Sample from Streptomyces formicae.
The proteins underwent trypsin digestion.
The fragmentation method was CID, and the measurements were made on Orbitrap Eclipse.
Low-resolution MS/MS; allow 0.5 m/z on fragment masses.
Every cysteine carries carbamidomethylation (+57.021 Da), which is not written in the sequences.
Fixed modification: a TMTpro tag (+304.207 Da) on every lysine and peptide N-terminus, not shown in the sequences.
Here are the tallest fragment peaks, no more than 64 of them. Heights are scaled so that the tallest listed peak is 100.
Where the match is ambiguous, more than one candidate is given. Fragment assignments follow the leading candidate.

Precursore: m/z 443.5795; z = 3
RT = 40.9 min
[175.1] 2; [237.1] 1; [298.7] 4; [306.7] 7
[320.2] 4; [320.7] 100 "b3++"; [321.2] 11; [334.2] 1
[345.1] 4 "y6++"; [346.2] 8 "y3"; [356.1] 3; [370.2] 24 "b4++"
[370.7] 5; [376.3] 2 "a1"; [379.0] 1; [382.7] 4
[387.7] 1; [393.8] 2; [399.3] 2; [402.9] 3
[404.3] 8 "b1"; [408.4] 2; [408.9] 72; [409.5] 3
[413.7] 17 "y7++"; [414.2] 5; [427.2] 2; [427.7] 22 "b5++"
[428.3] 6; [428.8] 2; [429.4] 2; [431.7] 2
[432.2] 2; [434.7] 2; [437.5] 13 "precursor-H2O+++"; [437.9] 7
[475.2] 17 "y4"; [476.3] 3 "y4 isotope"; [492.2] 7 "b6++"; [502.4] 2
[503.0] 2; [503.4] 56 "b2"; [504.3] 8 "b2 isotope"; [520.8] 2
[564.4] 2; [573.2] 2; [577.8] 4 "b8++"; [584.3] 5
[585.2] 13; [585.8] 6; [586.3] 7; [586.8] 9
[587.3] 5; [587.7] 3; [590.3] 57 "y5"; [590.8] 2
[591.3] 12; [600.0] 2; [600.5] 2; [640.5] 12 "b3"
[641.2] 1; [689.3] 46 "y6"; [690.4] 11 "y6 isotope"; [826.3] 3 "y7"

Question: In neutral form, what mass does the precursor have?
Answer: First m/z − 1.00728, then × 3: 1327.717 Da.

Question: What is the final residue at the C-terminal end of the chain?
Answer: Arginine, symbol R.

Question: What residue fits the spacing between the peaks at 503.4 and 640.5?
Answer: The difference is 137.1, which corresponds to histidine (H), residue mass 137.1.

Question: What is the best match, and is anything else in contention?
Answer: VVHVDEGNR (high, 99%)

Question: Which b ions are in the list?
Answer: b1, b2, b3, b4, b5, b6 and b8.

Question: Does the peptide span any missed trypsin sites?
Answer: No missed sites.

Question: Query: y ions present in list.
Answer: y3, y4, y5, y6 and y7.

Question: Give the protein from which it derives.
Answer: Aspartate 1-decarboxylase (panD, A0A291QLG9), residues 105 to 113.